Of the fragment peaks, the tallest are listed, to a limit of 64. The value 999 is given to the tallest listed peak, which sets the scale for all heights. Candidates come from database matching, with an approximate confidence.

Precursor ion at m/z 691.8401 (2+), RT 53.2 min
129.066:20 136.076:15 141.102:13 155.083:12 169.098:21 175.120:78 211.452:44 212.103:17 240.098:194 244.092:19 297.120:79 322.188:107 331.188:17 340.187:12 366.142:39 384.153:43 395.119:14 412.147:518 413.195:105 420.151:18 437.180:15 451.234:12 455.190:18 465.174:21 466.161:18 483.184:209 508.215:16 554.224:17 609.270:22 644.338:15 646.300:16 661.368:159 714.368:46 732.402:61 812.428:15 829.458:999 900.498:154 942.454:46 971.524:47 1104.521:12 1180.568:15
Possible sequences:
* (-17.03)-QQGDAAPAPLEFR, probability 0.99
Modified residues: cyclisation to pyroglutamate on the N-terminus
Monoisotopic mass: 1381.6626 Da
Error: +2.2 ppm
Explained intensity: 86%
Bond coverage: 10 of 12
Source protein: Cell division protein FtsZ (ftsZ, Q57C84)
Residues: 322-334
Order not fixed by the main ion series: Q1-Q2, P9-L10
Peak labels: int. AP-CO = 141.10, int. AP = 169.10, y1 = 175.12, a2 = 212.10, b2 = 240.10, int. GDA = 244.09, b3 = 297.12, y2 = 322.19, int. PLE = 340.19, a4 = 384.15, b4-NH3 = 395.12, b4 = 412.15, y3 = 451.23, a5 = 455.19, b5-H2O = 465.17, b5-NH3 = 466.16, b5 = 483.18, b6 = 554.22, y5-NH3 = 644.34, y5 = 661.37, y6 = 732.40, y7-NH3 = 812.43, y7 = 829.46, y8 = 900.50, y9 = 971.52

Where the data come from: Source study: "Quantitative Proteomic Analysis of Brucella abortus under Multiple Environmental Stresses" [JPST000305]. Biological source: Brucella abortus. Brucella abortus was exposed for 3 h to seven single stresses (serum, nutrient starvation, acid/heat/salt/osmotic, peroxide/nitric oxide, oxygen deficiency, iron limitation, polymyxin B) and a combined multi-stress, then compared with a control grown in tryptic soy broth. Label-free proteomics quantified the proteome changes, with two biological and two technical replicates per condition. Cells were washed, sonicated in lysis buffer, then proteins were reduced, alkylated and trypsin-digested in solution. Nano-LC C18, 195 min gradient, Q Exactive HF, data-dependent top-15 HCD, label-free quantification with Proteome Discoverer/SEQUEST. The sample: strain: 104-M; material: cells. Proteolysis was carried out with trypsin.